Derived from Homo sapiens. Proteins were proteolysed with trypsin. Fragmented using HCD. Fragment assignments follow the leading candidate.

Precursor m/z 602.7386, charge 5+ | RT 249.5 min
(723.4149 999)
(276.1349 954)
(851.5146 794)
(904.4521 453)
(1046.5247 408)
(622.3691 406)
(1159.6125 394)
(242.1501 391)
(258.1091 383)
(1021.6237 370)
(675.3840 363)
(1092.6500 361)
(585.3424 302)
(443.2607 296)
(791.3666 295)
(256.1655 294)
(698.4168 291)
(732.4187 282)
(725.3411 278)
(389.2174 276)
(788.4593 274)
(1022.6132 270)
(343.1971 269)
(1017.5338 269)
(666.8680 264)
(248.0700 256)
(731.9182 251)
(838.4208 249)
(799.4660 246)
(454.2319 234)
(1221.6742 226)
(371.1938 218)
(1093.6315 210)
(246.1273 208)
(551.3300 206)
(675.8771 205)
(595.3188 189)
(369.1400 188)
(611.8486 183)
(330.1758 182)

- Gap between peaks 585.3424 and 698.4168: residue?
  They sit 113.0744 apart, and that matches leucine or isoleucine (L/I) (residue mass 113.0841).

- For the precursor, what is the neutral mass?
  Subtract 1.00728 from the m/z and multiply the result by 5: 3008.657 Da.

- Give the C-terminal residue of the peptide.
  The residue is lysine (K).

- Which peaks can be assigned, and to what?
  551.3300: y4, 622.3691: y5 +A, 723.4149: y6 +T, 851.5146: y7 +K, 1021.6237: y9 +GI, 1092.6500: y10 +A, 1221.6742: y11 +E, 675.3840: y12++ +Q, 731.9182: y13++ +L, 788.4593: y14++ +L, 256.1655: b3 +AAI, 343.1971: b4 +S, 585.3424: b6 +NK, 698.4168: b7 +I, 799.4660: b8 +T, 1046.5247: b10 +SC[+57.0215], 1159.6125: b11 +I, 666.8680: y12-NH3++, 242.1501: int. QL, 248.0700: int. SC[+57.0215], 258.1091: int. QE, 276.1349: int. FQ, 330.1758: int. SNK, 371.1938: int. LQE, 389.2174: int. IFQ, 443.2607: int. ISNK, 732.4187: y13++ isotope

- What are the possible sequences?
  AAISNKITSC[+57.0215]IFQLLQEAGIKTAFTRK [near certain]

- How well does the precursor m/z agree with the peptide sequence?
  Theoretical m/z = 602.7369, thus error = +2.8 ppm.

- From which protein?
  Bifunctional phosphoribosylaminoimidazole carboxylase/phosphoribosylaminoimidazole succinocarboxamide synthetase (PAICS, P22234), residues 54 to 80.